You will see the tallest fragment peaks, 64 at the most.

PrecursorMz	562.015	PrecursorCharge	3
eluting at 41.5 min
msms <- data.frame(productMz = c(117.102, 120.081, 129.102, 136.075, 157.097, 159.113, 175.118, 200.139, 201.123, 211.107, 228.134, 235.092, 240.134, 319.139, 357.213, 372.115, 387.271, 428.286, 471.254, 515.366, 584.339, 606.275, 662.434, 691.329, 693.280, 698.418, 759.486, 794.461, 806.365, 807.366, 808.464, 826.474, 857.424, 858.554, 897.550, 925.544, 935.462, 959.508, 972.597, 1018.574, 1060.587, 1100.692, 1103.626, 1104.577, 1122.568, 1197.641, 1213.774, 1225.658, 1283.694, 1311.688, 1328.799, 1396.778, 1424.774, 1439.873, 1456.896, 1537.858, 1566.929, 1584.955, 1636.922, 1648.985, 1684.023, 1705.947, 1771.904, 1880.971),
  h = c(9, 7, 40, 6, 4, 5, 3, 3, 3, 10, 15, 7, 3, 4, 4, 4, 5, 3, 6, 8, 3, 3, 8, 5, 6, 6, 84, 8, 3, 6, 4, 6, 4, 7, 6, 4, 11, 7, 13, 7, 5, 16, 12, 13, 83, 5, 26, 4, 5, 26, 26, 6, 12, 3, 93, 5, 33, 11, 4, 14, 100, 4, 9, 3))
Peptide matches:
* VQKDIKNVPFKIVR: 0.99
Molecular formula: C78H134N22O19 | Cleavages seen: 12 of 13 | Protein match: Stress-70 protein, mitochondrial (HSPA9, P38646) | Protein positions: 133-146 | Order not shown by the fragments: I12-V13
Identified fragments:
120.081 imm F
175.118 y1
200.139 a2
211.107 b2-17
228.134 b2
357.213 internal-KDI
387.271 y3
471.254 b4
515.366 y4
584.339 b5
662.434 y5
759.486 y6
808.464 b7-18
826.474 b7
858.554 y7
897.550 a8
925.544 b8
972.597 y8
1100.692 y9
1213.774 y10
1328.799 y11
1439.873 y12-17
1456.896 y12
1584.955 y13
1684.023 p

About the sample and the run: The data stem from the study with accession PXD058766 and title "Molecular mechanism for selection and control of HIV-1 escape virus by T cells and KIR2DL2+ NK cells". Organisms in this study: Homo sapiens and Human immunodeficiency virus 1. Conditions of this sample: strain: CD4.221-C*12:02; material: B lymphoblastoid cells; treatment: HIV-1 NL4-3 infection; genotype: virus wild type; time: 3 days post infection; extract: HLA class I peptides (W6/32 immunoprecipitation); fraction: odd fraction pool. Protease: none. Source instrument: Q Exactive HF.